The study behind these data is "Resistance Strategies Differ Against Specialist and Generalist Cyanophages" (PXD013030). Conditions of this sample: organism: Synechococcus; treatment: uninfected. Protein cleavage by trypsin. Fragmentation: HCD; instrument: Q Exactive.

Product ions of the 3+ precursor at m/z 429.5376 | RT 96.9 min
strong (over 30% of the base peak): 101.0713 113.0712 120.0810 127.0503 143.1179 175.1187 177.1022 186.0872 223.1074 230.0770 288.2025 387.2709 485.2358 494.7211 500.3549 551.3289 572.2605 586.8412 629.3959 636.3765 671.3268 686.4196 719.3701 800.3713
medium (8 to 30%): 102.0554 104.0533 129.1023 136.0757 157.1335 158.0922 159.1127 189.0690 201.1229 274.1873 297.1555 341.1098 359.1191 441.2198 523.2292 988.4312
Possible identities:
1. (+57.02)-AGLGMEVMHER (prob. 75%)
2. none of these (prob. 25%)
Precursor neutral mass: 1285.591 Da
Peak labels:
mz,ion
101.0713,a1
102.0554,E immonium
104.0533,M immonium
158.0922,a2
175.1187,y1
186.0872,b2
441.2198,y3
494.7211,y8++
572.2605,y4
671.3268,y5
800.3713,y6
988.4312,y8